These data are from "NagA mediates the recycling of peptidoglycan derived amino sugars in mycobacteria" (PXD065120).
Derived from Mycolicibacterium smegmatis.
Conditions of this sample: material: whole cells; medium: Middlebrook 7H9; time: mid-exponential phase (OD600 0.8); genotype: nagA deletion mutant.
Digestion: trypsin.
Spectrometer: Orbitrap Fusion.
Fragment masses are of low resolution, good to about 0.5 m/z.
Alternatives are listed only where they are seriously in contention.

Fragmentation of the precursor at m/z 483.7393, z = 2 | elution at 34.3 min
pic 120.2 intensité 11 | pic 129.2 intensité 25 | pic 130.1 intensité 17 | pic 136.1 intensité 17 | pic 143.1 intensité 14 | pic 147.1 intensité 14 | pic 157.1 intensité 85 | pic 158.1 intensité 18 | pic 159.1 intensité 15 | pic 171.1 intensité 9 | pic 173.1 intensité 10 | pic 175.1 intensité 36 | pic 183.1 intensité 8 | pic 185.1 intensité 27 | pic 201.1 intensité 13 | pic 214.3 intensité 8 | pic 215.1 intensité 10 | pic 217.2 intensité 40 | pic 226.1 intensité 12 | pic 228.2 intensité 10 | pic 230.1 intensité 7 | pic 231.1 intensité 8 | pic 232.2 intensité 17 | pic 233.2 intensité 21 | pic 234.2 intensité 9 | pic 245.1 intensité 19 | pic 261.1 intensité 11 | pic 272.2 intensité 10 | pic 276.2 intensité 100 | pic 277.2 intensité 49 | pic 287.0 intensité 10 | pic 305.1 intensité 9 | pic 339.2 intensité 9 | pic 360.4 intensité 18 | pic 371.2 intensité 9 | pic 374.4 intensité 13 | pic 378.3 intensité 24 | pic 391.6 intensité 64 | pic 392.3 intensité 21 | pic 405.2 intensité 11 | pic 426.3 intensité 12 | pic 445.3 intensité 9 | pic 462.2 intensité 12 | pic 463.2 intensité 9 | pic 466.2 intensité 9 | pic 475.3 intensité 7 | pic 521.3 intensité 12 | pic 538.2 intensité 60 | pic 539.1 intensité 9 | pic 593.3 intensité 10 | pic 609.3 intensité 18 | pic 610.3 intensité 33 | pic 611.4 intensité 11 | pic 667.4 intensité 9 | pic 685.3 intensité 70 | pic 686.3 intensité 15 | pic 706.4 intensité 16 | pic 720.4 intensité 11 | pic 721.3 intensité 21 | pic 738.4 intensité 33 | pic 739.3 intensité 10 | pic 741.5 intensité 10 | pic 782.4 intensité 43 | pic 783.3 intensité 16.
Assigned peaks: 147.1: y1 +K | 234.2: y2 +S | 378.3: y4 +GS | 538.2: y5 +C[+57.0215] | 685.3: y6 +F | 782.4: y7 +P | 391.6: y7(2+) | 185.1: b2 +AL | 217.2: y2-NH3 | 157.1: a2 | 120.2: immonium F | 539.1: y5 iso1 | 686.3: y6 iso1 | 783.3: y7 iso1
First choice: ALPFC[+57.0215]GSSK
Chance of being right: 0.99
Other candidates: none in contention
Formula: C42H67N11O13S
Theoretical neutral mass: 965.4641 Da
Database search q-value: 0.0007
Neutral mass: 965.464 Da
Order not shown by the fragments: A1-L2, G6-S7